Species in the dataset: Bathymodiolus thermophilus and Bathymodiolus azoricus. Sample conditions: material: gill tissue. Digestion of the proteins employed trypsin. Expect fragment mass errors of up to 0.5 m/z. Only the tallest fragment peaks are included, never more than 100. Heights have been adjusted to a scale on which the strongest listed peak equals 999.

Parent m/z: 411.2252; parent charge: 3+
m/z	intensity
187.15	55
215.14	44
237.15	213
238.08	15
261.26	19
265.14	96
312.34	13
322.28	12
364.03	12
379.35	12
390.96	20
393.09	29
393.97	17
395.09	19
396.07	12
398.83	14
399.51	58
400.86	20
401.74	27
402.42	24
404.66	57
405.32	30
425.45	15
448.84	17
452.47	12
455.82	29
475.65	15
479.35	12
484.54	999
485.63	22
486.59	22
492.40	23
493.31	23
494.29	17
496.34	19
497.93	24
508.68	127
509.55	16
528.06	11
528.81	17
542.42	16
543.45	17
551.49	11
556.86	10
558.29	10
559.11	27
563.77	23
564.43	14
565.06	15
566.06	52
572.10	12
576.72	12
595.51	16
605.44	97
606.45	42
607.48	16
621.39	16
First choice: TYGIAMVALHR
Confidence: 50%
Runners-up: TYGLAMVALHR [50%]
Observed mass: 1230.654 Da
Fragment annotation for the leading candidate: 399.51: y7++, 455.82: y8++, 484.54: y9++, 566.06: y10++, 265.14: b2, 237.15: a2